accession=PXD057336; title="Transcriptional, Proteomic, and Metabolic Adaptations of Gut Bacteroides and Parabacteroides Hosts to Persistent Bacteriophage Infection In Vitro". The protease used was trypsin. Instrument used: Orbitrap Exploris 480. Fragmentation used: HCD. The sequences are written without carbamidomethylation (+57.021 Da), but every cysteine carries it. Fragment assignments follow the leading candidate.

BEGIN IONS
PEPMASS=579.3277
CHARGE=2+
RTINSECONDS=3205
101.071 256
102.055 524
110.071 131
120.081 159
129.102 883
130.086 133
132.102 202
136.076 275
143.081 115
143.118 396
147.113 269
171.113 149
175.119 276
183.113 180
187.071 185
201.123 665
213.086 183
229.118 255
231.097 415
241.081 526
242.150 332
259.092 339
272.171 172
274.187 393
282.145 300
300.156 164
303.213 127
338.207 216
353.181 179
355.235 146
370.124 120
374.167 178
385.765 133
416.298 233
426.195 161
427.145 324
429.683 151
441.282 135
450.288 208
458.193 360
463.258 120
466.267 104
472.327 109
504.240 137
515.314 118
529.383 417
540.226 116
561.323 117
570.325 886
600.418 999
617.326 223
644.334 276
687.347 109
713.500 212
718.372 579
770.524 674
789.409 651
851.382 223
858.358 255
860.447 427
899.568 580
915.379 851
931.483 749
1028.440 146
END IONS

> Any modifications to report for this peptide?
No modifications to list.

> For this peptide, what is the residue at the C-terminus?
Lysine (K).

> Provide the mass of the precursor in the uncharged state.
M = (m/z − 1.00728) × 2 = 1156.641 Da.

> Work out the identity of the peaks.
102.06 (a1), 129.10 (y1-H2O), 130.09 (y1-NH3), 147.11 (y1), 231.10 (a2), 241.08 (b2-H2O), 242.15 (internal-GLA), 259.09 (b2), 282.15 (internal-EGL-H2O), 300.16 (internal-EGL), 303.21 (y2), 355.24 (internal-GLAL), 370.12 (b3-H2O), 385.77 (y7(2+)), 416.30 (y3), 427.15 (b4-H2O), 441.28 (y8-H2O(2+)), 450.29 (y8(2+)), 529.38 (y4), 540.23 (b5-H2O), 570.33 (prec-H2O(2+)), 600.42 (y5), 713.50 (y6), 770.52 (y7), 899.57 (y8)

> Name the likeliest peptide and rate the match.
EEEGLALLRK [0.99]

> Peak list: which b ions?
b2.

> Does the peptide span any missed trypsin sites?
1 left uncut: after R9.